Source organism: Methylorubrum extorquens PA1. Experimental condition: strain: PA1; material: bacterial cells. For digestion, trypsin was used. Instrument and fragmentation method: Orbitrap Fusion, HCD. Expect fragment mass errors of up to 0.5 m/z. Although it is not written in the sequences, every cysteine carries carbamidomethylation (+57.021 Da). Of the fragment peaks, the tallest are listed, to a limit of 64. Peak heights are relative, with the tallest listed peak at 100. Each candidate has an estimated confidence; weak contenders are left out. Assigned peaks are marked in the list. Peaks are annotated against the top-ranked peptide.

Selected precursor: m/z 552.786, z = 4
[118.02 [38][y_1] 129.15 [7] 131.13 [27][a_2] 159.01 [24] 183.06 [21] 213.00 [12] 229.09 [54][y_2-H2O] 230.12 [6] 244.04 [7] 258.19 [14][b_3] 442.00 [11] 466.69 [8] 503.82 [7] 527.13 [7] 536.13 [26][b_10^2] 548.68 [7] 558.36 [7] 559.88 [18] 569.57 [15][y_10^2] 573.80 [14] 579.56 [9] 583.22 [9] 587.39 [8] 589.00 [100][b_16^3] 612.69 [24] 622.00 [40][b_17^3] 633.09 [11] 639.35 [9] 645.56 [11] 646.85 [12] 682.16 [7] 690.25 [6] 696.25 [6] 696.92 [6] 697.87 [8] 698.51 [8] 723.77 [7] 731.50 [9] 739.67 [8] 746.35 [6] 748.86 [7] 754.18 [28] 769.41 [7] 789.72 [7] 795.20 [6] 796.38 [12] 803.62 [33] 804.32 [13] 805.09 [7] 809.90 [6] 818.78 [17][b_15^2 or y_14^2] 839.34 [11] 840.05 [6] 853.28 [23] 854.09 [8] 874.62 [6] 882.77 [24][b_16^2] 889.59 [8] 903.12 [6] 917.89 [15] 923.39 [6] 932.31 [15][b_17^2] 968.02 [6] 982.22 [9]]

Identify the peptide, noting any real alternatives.
1) SAVNEAWGKKPACHVQVVEV	99%

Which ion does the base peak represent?
The ion observed at m/z 589.00 is b_16^3. It represents the first 16 residues (SAVNEAWGKKPACHVQ), charge 3+.

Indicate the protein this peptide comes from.
MBL fold metallo-hydrolase (BK022_09665, A0A1S1PA35), residues 538 to 557 (not unique: other genes encoding it, 1).